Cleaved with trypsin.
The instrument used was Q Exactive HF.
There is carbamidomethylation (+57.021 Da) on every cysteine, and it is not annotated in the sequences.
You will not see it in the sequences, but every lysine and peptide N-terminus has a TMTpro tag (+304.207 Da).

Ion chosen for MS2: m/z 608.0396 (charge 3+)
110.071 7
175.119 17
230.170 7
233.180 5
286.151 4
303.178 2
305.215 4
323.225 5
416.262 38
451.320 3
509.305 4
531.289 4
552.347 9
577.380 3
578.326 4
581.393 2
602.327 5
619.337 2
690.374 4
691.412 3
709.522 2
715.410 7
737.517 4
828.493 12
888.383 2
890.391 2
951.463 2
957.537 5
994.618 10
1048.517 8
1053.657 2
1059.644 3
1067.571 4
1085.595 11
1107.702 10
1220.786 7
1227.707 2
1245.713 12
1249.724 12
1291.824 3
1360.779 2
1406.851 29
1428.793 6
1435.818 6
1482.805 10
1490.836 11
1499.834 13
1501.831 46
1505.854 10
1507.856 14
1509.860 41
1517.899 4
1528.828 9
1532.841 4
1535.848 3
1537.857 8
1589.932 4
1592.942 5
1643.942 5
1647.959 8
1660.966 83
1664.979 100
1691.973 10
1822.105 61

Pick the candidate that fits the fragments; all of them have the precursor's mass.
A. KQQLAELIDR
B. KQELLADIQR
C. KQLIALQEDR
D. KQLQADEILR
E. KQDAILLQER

Answer: B
Series b and y, matched ions: 4 for A, 15 for B, 4 for C, 4 for D and 4 for E.

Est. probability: 99%
Matched peaks:
- y1 +R, 175.119
- y2 +Q, 303.178
- y3 +I, 416.262
- y4 +D, 531.289
- y5 +A, 602.327
- y6 +L, 715.410
- y7 +L, 828.493
- y8 +E, 957.537
- y9 +Q, 1085.595
- b1 +K, 737.517
- b3 +QE, 994.618
- b4 +L, 1107.702
- b5 +L, 1220.786
- b6 +A, 1291.824
- b7 +D, 1406.851
- y2-17, 286.151
- a1, 709.522
- parent, 1822.105
- cleaved tag, 305.215